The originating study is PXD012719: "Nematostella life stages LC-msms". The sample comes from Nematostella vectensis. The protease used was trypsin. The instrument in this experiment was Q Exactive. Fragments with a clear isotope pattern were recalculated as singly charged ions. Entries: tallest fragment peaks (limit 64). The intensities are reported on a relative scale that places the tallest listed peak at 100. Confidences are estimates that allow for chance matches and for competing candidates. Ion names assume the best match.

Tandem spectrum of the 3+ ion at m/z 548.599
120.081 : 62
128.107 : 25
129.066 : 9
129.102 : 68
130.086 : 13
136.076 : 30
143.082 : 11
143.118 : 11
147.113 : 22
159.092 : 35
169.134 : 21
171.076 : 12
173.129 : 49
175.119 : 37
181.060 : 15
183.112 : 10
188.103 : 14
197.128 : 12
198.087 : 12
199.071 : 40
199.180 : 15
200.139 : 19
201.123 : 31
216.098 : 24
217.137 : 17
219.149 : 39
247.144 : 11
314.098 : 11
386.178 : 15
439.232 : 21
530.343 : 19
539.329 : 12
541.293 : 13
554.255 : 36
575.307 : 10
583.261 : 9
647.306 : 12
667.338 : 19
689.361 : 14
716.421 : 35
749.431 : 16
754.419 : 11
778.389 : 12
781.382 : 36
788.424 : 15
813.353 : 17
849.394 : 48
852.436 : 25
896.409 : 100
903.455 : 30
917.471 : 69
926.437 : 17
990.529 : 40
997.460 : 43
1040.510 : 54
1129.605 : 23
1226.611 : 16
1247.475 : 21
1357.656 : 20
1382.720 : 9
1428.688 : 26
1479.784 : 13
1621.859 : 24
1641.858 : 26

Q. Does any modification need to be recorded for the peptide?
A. The answer is no.

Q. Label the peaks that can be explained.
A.
175.119,y(1)
188.103,a(2)
198.087,b(2)-18
199.071,b(2)-17
216.098,b(2)
689.361,y(6)
788.424,y(7)
903.455,y(8)
1040.510,y(9)
1226.611,y(11)
1357.656,y(12)
1428.688,y(13)

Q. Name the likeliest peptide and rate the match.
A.
  NTAMSVHDVNAEVTR (prob. 0.99)